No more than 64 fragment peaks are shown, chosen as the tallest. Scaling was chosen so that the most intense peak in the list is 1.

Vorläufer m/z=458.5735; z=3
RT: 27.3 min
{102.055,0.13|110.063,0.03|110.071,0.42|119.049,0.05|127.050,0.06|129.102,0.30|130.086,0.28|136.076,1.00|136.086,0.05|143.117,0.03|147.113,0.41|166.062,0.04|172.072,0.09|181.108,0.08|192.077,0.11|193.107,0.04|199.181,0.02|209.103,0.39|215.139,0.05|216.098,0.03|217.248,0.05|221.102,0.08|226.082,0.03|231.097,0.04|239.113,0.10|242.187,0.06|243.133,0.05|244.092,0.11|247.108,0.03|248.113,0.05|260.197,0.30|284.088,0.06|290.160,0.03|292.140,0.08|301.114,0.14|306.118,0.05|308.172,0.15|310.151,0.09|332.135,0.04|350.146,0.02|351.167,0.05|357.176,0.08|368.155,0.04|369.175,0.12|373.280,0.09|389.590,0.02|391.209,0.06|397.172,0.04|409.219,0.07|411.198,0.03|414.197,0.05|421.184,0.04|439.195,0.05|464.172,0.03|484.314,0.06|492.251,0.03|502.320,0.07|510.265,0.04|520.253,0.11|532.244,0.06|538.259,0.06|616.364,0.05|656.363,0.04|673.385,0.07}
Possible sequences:
#1 VAHTEYGNEILK	99%
PTMs: none | Chemical formula: C61H96N16O20 | Precursor mass error: -0.0 ppm | Intensity explained: 84% | Bonds covered: 9 of 11 | Observed mass: 1372.699 Da | Residues whose order the peaks leave open: V1-H3
Peak labels:
- immonium E, 102.06
- immonium H, 110.07
- y1-18, 129.10
- y1-17, 130.09
- immonium Y, 136.08
- a2, 143.12
- y1, 147.11
- internal-GN, 172.07
- internal-AH-28, 181.11
- internal-AH, 209.10
- internal-EI-28, 215.14
- internal-NE-28, 216.10
- internal-HT-18, 221.10
- internal-NE-18, 226.08
- internal-TE, 231.10
- internal-HT, 239.11
- y2-18, 242.19
- internal-EI, 243.13
- internal-NE, 244.09
- y2, 260.20
- b3-18, 290.16
- internal-AHT-18, 292.14
- internal-GNE, 301.11
- b3, 308.17
- internal-AHT, 310.15
- internal-HTE-18, 350.15
- b6^2, 351.17
- internal-NEI, 357.18
- internal-HTE, 368.16
- y3, 373.28
- b4-18, 391.21
- b4, 409.22
- internal-GNEI, 414.20
- internal-AHTE, 439.20
- y4-18, 484.31
- y4, 502.32
- a5, 510.27
- b5-18, 520.25
- b5, 538.26
- y5, 616.36
- y6-17, 656.36
- y6, 673.39

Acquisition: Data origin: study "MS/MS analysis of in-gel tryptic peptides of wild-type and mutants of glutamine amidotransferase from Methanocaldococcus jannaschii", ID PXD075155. Material from Methanocaldococcus jannaschii was analysed. Conditions of this sample: material: purified recombinant glutamine amidotransferase, in-gel tryptic peptides; genotype: D110N substitution. Proteolysis: trypsin. Instrument | Q Exactive HF.